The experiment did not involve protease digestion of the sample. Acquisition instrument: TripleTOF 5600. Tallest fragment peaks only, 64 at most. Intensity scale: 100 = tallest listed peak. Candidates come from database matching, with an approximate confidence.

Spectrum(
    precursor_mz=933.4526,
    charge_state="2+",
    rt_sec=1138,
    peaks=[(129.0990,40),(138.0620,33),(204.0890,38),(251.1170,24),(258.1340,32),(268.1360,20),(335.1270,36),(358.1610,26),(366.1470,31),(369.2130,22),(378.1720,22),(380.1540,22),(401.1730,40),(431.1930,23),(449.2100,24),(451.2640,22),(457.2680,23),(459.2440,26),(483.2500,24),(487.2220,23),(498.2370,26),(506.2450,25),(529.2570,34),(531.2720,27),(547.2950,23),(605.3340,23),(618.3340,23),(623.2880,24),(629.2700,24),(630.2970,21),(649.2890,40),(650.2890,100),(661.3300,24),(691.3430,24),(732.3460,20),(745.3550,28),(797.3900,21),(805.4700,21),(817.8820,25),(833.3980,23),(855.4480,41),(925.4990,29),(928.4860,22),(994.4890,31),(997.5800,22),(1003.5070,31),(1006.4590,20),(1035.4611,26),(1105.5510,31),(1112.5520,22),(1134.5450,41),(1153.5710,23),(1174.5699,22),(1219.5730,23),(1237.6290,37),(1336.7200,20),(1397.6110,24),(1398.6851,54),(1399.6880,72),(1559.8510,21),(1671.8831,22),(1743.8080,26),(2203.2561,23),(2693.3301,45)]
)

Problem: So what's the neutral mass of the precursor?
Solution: (m/z − 1.00728) × 2 = 1864.891 Da.

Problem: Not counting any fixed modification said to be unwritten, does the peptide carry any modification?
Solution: No.

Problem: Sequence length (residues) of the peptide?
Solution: The peptide is 17 residues long.

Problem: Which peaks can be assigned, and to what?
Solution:
- 661.3300: y(6)
- 732.3460: y(7) +A
- 994.4890: y(9) +YV
- 1237.6290: y(11) +KD
- 1336.7200: y(12) +V
- 401.1730: b(4)
- 629.2700: b(6) +EV
- 1035.4611: b(9) +KDY
- 1134.5450: b(10) +V
- 817.8820: b(15) 2+
- 1219.5730: y(11)-H2O
- 268.1360: b(3)-H2O

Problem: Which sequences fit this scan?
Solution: GDLDEVKDYVAKGEDVN (confidence 99%)